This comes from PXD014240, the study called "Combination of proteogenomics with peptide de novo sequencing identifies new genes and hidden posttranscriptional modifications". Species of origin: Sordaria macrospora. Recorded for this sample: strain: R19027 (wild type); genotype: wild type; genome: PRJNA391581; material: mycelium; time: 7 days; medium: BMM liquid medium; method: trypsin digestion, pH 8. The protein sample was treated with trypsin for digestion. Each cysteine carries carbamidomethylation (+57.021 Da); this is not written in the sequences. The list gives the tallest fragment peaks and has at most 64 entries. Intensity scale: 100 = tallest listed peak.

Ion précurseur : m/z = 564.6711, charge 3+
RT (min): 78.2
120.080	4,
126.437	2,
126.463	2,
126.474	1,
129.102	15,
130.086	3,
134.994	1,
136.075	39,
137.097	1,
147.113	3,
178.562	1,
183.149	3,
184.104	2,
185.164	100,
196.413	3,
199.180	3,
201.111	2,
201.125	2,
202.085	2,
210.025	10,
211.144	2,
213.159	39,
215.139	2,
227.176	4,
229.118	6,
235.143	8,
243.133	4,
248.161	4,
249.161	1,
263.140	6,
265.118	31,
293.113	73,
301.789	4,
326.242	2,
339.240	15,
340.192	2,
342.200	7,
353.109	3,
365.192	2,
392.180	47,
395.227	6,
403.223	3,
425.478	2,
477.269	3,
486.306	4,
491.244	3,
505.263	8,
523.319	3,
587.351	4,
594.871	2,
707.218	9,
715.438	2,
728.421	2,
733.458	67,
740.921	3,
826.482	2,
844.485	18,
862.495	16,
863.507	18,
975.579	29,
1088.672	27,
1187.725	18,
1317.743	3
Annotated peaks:
120.080 F immonium
129.102 y1-H2O
130.086 y1-NH3
136.075 Y immonium
147.113 y1
183.149 int. PL-CO
185.164 a2
199.180 int. LL-CO
211.144 int. PL
213.159 b2
215.139 int. LE-CO
227.176 int. LL
229.118 int. EV
235.143 int. VY-CO
243.133 int. LE
248.161 y2
263.140 int. VY
265.118 int. YE-CO
293.113 int. YE
326.242 int. VLL
339.240 int. PLK
342.200 int. EVL
392.180 int. VYE
395.227 y3
477.269 a4
486.306 int. PLKF
491.244 int. VYEV
505.263 b4
523.319 y4
587.351 int. PLKFT
715.438 y6-H2O
733.458 y6
844.485 y7-H2O
862.495 y7
975.579 y8
1088.672 y9
1187.725 y10
Likeliest peptide: IVYEVLLEPLKFTK, probability 99%
Formula: C83H134N16O21
Theoretical neutral mass: 1690.9909 Da
Neutral mass: 1690.991 Da
Residues the ladder does not order: I1-V2, Y3-E4, P9-L10